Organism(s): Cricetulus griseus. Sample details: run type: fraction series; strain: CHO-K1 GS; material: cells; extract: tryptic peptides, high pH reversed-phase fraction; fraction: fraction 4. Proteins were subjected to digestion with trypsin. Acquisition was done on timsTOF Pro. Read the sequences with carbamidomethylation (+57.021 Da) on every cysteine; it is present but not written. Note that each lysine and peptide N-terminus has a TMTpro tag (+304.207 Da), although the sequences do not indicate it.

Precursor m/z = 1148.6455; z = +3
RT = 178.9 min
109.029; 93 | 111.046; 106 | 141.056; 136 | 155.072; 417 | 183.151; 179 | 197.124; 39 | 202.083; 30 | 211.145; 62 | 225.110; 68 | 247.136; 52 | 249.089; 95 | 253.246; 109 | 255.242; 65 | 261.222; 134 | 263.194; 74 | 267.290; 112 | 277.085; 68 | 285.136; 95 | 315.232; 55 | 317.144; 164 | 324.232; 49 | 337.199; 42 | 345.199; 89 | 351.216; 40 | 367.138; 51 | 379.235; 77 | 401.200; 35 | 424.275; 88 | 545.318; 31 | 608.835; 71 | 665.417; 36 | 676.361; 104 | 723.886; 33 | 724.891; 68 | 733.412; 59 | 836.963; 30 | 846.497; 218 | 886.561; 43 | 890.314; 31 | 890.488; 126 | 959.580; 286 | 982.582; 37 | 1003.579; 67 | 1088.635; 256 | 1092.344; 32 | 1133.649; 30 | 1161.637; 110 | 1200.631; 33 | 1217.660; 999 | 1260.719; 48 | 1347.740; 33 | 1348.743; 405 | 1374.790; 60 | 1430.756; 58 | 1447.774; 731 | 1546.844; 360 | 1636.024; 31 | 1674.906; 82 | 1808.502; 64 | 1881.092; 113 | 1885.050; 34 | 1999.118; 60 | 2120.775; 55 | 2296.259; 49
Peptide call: GGISNILEEMVVQPLLVSVSALTLATETVR
Certainty: firm, 99%
Other possibilities: none close
PTMs: only the fixed ones
Calculated monoisotopic mass: 3442.9281 Da
Mass error: -3.9 ppm
Intensity explained: 51%
Bonds covered: 15 of 29
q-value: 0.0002
Neutral mass: 3442.915 Da
What each peak is:
109.029; 93 (n/a) | 111.046; 106 (n/a) | 141.056; 136 (n/a) | 155.072; 417 (n/a) | 183.151; 179 (n/a) | 197.124; 39 (n/a) | 202.083; 30 (int(SN)) | 211.145; 62 (int(PL)) | 225.110; 68 (n/a) | 247.136; 52 (n/a) | 249.089; 95 (n/a) | 253.246; 109 (n/a) | 255.242; 65 (n/a) | 261.222; 134 (n/a) | 263.194; 74 (n/a) | 267.290; 112 (n/a) | 277.085; 68 (n/a) | 285.136; 95 (n/a) | 315.232; 55 (n/a) | 317.144; 164 (n/a) | 324.232; 49 (n/a) | 337.199; 42 (n/a) | 345.199; 89 (n/a) | 351.216; 40 (n/a) | 367.138; 51 (n/a) | 379.235; 77 (n/a) | 401.200; 35 (n/a) | 424.275; 88 (n/a) | 545.318; 31 (n/a) | 608.835; 71 (n/a) | 665.417; 36 (n/a) | 676.361; 104 (y6) | 723.886; 33 (n/a) | 724.891; 68 (n/a) | 733.412; 59 (b5) | 836.963; 30 (n/a) | 846.497; 218 (b6) | 886.561; 43 (n/a) | 890.314; 31 (n/a) | 890.488; 126 (y8) | 959.580; 286 (b7) | 982.582; 37 (n/a) | 1003.579; 67 (y9) | 1088.635; 256 (b8) | 1092.344; 32 (n/a) | 1133.649; 30 (n/a) | 1161.637; 110 (y11) | 1200.631; 33 (b9-NH3) | 1217.660; 999 (b9) | 1260.719; 48 (y12) | 1347.740; 33 (y13) | 1348.743; 405 (n/a) | 1374.790; 60 (n/a) | 1430.756; 58 (b11-NH3) | 1447.774; 731 (b11) | 1546.844; 360 (b12) | 1636.024; 31 (n/a) | 1674.906; 82 (b13) | 1808.502; 64 (n/a) | 1881.092; 113 (y18-NH3) | 1885.050; 34 (b15) | 1999.118; 60 (n/a) | 2120.775; 55 (n/a) | 2296.259; 49 (n/a)